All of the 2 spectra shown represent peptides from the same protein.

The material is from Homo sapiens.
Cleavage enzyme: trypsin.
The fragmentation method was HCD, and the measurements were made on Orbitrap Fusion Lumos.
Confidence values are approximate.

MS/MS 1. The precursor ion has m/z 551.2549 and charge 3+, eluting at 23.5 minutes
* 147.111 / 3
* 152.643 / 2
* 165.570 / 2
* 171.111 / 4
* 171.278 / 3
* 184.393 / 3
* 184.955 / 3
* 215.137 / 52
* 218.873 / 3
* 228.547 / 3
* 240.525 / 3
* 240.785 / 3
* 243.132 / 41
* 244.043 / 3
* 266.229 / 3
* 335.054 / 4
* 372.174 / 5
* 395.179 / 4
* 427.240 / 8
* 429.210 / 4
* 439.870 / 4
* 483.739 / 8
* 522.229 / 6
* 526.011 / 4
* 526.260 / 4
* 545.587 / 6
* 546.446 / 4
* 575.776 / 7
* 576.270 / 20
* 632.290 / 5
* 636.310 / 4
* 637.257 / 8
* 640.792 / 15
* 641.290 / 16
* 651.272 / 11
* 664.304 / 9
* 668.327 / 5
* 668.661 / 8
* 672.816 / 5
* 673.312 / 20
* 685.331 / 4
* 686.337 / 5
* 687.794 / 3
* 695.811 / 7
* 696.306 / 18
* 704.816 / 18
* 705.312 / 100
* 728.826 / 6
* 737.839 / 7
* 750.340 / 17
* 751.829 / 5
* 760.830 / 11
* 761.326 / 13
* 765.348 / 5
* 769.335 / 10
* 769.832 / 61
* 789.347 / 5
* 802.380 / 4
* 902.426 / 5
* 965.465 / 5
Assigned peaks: 522.229: y4 | 637.257: y5 | 765.348: y6 | 965.465: y8 | 576.270: y10²⁺ | 640.792: y11²⁺ | 705.312: y12²⁺ | 769.832: y13²⁺ | 243.132: b2 | 372.174: b3 | 673.312: y12-CH4SO²⁺ | 696.306: y12-H2O²⁺ | 760.830: y13-H2O²⁺ | 761.326: y13-NH3²⁺ | 215.137: a2 | 641.290: y11²⁺ iso1
First choice: LEEEGQ[+0.9840]SLKDEM[+15.9949]AR
Assignment confidence: very likely

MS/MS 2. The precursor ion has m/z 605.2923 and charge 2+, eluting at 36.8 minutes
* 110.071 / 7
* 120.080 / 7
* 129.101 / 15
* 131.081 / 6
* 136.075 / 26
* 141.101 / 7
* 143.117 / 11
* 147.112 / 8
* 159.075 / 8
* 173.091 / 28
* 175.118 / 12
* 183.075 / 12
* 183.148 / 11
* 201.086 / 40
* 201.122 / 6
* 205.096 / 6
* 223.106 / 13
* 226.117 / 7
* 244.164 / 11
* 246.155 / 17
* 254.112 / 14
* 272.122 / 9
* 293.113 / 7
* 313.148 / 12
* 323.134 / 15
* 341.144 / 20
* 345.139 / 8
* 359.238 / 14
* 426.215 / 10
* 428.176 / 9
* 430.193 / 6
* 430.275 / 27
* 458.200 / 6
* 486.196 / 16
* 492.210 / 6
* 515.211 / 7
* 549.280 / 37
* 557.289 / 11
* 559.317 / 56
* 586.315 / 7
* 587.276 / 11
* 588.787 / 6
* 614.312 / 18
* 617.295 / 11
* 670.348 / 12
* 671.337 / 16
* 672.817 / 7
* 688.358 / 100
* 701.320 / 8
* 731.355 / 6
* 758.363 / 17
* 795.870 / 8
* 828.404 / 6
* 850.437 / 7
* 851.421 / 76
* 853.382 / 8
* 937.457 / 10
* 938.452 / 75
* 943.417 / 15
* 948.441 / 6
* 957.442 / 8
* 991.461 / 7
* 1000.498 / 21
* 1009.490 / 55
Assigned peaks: 175.118: y1 | 246.155: y2 | 359.238: y3 | 430.275: y4 | 559.317: y5 | 688.358: y6 | 851.421: y7 | 426.215: y7²⁺ | 938.452: y8 | 1009.490: y9 | 201.086: b2 | 272.122: b3 | 670.348: y6-H2O | 671.337: y6-NH3 | 183.075: b2-H2O | 254.112: b3-H2O | 341.144: b4-H2O | 173.091: a2 | 131.081: internal AS-CO | 159.075: internal AS | 293.113: internal YQ[+0.9840] | 136.075: Imm-Y
First choice: EAASYQ[+0.9840]EALAR
Assignment confidence: near certain

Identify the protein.
Glial fibrillary acidic protein (GFAP, P14136).

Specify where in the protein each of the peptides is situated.
EAASYQEALAR (320-330), LEEEGQSLKDEMAR (331-344).

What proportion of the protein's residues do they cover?
25 of the 432 residues, or 6%.